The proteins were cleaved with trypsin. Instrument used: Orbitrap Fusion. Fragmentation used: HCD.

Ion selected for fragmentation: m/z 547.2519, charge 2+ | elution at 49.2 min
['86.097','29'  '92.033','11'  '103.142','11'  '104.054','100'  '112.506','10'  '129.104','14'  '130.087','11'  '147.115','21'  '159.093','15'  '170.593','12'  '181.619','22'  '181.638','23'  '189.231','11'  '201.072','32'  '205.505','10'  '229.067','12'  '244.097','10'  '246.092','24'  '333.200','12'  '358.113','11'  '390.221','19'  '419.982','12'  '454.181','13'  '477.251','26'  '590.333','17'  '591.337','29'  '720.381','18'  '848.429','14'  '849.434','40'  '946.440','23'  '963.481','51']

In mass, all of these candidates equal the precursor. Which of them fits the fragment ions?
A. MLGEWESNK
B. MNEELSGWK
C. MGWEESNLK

B, peptide MNEELSGWK.

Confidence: 99%
Assigned peaks:
mz,ion
104.054,imm M
86.097,imm L/I
477.251,y4
246.092,b2
147.115,y1
390.221,y3
590.333,y5
159.093,imm W
848.429,y7
129.104,y1-H2O
229.067,b2-NH3
333.200,y2
358.113,b3-NH3
130.087,y1-NH3
244.097,internal NE